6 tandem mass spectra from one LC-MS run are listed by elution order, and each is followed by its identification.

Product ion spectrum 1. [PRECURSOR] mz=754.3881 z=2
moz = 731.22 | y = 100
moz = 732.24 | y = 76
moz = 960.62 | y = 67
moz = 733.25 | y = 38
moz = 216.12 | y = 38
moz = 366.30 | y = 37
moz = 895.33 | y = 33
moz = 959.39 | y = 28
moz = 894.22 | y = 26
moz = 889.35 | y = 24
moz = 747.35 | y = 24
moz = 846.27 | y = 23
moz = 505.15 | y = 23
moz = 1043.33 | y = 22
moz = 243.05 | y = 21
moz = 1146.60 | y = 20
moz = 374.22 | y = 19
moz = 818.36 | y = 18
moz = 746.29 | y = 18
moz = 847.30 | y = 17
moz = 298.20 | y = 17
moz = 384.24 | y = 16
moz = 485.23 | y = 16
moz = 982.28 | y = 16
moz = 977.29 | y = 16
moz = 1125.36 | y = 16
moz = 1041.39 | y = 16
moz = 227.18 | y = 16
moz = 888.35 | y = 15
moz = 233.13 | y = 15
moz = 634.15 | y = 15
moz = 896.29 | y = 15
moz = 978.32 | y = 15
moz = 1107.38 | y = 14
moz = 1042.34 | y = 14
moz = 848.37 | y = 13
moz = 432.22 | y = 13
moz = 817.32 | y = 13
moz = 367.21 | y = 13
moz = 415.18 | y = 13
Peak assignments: 216.12 is b2; 432.22 is b4-H2O; 485.23 is y4; 746.29 is y6; 817.32 is y7; 888.35 is y8; 959.39 is y9; 1041.39 is y10-NH3
Top hit: TNFSVAAAFNPNVR
Conf.: probable
Modifications: none
Monoisotopic mass: 1506.7579 Da
Intensity explained: 16%
Source protein: Bifunctional homocysteine S-methyltransferase/5,10-methylenetetrahydrofolate reductase (yitJ, O06745)
Protein positions: 457-470

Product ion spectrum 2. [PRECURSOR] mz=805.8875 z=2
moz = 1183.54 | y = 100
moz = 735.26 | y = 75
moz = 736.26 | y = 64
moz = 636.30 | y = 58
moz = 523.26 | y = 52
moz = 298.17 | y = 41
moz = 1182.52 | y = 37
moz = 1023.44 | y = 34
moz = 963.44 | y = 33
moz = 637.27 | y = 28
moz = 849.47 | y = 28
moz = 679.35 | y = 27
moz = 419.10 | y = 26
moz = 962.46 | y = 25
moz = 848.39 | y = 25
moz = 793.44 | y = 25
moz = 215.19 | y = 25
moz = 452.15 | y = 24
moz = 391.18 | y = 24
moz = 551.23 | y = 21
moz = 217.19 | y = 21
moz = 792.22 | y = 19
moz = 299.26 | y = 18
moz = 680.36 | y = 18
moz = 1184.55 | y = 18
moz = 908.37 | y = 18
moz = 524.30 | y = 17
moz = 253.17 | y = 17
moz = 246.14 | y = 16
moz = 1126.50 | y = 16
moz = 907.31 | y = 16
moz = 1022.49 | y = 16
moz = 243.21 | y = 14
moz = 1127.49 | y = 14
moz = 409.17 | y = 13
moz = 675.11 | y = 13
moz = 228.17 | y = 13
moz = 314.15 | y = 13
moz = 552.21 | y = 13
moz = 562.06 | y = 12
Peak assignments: 298.17 is b3; 452.15 is y3; 551.23 is y4; 679.35 is y5; 907.31 is y7; 1022.49 is y8; 1182.52 is y9
Top hit: IALMC[Carbamidomethyl]DDIQVNYR
Conf.: probable
Modifications: carbamidomethylation on C5
Monoisotopic mass: 1609.7592 Da
Intensity explained: 17%
Source protein: Dimodular nonribosomal peptide synthase (dhbF, P45745)
Protein positions: 475-487

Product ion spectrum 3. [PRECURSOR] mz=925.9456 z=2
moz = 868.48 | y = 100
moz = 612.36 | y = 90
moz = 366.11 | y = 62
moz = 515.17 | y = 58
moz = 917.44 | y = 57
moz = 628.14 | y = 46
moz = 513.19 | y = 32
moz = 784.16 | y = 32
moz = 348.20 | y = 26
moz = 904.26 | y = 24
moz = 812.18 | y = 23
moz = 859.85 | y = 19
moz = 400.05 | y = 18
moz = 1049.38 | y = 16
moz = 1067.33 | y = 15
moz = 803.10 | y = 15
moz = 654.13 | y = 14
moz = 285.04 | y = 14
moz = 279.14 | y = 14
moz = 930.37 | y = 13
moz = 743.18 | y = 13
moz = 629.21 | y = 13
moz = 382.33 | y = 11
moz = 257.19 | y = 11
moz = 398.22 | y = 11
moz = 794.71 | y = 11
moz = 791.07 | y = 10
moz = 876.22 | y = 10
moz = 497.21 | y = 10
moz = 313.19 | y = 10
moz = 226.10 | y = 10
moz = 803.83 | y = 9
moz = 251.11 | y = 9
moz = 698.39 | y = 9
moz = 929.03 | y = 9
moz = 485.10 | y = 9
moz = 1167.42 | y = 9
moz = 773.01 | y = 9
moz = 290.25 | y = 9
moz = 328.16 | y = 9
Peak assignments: 348.20 is b3-H2O; 366.11 is b3; 400.05 is y3-H2O; 485.10 is a4; 497.21 is y4-H2O; 513.19 is b4; 515.17 is y4; 612.36 is y9²⁺; 628.14 is b5; 629.21 is b5 iso1; 743.18 is y11²⁺; 784.16 is y6; 868.48 is y13²⁺; 904.26 is b7; 930.37 is y7-NH3; 1049.38 is b8-H2O; 1067.33 is b8
Top hit: DIHFDFEYLRPQDR
Conf.: confident
Modifications: none
Monoisotopic mass: 1849.8747 Da
Intensity explained: 65%

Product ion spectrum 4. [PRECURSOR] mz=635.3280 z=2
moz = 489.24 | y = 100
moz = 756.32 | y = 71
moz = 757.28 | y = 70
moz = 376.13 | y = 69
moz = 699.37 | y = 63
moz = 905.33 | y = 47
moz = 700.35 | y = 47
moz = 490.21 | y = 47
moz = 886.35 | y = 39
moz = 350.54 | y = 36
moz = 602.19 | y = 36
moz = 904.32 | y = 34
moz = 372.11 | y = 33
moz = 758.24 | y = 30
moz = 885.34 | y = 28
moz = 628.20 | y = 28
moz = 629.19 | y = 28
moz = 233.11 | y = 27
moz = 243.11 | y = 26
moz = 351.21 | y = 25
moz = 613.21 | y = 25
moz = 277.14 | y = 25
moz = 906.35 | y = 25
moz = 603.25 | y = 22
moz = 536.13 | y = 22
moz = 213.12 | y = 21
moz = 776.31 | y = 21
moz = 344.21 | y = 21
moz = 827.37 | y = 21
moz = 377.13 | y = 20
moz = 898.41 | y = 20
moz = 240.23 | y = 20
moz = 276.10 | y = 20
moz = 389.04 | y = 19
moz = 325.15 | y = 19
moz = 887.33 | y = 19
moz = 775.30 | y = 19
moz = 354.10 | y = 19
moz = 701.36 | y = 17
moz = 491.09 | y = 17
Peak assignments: 243.11 is y2-NH3; 344.21 is a3; 354.10 is b3-H2O; 372.11 is b3; 389.04 is y3; 613.21 is y5; 827.37 is y7; 898.41 is y8
Top hit: [Gln->pyro-Glu]-QFIADVSHELK
Conf.: probable
Modifications: cyclisation to pyroglutamate on the N-terminus
Monoisotopic mass: 1268.6401 Da
Intensity explained: 14%
Source protein: Sensor histidine kinase YclK (yclK, P94414)
Protein positions: 250-260

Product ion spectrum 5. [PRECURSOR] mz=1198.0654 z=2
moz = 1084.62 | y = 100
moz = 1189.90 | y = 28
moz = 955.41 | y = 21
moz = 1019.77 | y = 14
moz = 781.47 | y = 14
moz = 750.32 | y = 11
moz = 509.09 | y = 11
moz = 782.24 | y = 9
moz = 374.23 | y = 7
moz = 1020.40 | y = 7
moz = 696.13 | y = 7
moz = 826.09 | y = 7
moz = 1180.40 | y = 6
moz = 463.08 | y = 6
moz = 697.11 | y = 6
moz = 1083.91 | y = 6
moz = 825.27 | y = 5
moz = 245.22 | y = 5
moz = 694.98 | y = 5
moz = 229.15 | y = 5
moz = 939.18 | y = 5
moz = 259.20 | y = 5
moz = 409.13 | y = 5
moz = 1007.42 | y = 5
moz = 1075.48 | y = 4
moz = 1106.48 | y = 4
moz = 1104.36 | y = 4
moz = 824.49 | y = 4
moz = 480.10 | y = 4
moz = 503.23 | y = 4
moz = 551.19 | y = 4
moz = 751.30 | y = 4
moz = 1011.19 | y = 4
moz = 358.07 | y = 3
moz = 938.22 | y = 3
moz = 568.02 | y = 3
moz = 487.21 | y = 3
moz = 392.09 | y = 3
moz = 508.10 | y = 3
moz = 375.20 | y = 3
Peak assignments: 229.15 is b2; 245.22 is y2-NH3; 358.07 is b3; 392.09 is y3-NH3; 409.13 is y3; 463.08 is y4-NH3; 480.10 is y4; 487.21 is b4; 551.19 is y5; 750.32 is y7; 751.30 is y7 iso1; 781.47 is y14²⁺; 955.41 is y17²⁺; 1007.42 is y9; 1019.77 is y18²⁺; 1075.48 is a9; 1083.91 is y19²⁺; 1106.48 is y10; 1189.90 is precursor-NH3²⁺
Top hit: LDEEMSEIRGEVQEAQAAFSR
Conf.: confident
Modifications: none
Monoisotopic mass: 2394.1122 Da
Intensity explained: 42%
Source protein: GTP pyrophosphokinase YjbM (yjbM, O31611)
Protein positions: 183-203

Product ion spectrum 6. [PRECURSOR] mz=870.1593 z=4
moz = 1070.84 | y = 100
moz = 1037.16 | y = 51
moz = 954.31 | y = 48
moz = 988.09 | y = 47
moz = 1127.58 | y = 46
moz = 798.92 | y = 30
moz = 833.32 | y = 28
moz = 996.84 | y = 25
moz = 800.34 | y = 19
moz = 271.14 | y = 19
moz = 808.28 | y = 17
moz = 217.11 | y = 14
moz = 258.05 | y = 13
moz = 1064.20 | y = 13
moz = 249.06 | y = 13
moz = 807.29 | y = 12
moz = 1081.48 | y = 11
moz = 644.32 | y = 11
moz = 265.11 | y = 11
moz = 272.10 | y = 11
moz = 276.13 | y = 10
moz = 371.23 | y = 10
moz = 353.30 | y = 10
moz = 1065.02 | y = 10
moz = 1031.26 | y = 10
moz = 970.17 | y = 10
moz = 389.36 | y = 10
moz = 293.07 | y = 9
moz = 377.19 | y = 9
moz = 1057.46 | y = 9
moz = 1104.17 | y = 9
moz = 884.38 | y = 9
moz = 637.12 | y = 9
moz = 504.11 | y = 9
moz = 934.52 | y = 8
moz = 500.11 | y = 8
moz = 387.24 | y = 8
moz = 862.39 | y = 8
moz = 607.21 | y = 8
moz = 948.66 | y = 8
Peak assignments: 258.05 is a2; 271.14 is y2; 500.11 is y4; 637.12 is y5; 644.32 is b6; 807.29 is b7; 833.32 is b14²⁺; 996.84 is b17²⁺; 1037.16 is b18-H2O²⁺; 1057.46 is b9
Top hit: REGTSIYYSPEDEHVLDVLQQMIHHTQHD
Conf.: probable
Modifications: none
Monoisotopic mass: 3476.6055 Da
Intensity explained: 26%
Source protein: HTH-type transcriptional repressor CzrA (czrA, O31844)
Protein positions: 79-107

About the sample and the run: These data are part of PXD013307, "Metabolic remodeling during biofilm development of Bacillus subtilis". Sample from Bacillus subtilis subsp. subtilis NCIB 3610 = ATCC 6051 = DSM 10. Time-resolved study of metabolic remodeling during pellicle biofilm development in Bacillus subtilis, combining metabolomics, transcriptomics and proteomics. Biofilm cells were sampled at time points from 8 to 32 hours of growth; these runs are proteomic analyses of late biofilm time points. Cell pellets lysed in 6 M guanidine HCl with heating, methanol precipitation, reduction/alkylation (TCEP/CAA) in urea, overnight trypsin digestion, Strata-X desalting; peptides analysed by nanoLC-MS/MS on Orbitrap instruments. Digestion was done with trypsin. Tandem mass spectra were obtained by HCD. Fragment m/z values are accurate only to about 0.5.